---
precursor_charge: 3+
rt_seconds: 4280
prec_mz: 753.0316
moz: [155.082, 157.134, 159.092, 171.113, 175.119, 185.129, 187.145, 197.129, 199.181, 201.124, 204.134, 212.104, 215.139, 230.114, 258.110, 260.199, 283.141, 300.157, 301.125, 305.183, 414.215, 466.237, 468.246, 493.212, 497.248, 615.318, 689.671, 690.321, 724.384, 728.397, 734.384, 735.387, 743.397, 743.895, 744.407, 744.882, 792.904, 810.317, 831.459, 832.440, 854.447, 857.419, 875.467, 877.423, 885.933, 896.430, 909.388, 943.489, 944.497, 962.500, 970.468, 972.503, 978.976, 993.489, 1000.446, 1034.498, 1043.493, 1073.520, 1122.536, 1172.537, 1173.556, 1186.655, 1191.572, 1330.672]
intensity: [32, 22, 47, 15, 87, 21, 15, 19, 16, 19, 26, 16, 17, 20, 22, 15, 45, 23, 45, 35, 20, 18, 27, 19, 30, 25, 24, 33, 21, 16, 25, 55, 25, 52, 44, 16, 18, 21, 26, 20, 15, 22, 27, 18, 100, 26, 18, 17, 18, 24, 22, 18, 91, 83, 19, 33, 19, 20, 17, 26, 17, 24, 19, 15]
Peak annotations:
155.082: b2-H2O
159.092: W immonium
204.134: y2
283.141: b3-H2O
305.183: y3
468.246: y4
615.318: y5
728.397: y6
735.387: y12++
792.904: y13++
857.419: y14++
875.467: y7
877.423: y15-NH3++
885.933: y15++
970.468: y16-NH3++
978.976: y16++
1034.498: y17-NH3++
Assignment: ATQWGEDGRPFHFLFYTGK, 99%
Modified residues: none; Calculated monoisotopic mass: 2256.0752 Da; Explained intensity: 35%; Backbone bonds with an ion: 11 of 18; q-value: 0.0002; Source protein: Small ribosomal subunit protein uS9m (Mrps9, Q9D7N3); Neutral mass: 2256.073 Da; Order not fixed by the main ion series: A1-Q3, G8-H12, G18-K19

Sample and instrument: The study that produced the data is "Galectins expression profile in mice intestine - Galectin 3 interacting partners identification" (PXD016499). In terms of species, the sample is from Mus musculus. The sample: strain: C57BL/6; material: jejunum enterocytes. The protein sample was treated with trypsin for digestion. Fragmentation method: HCD.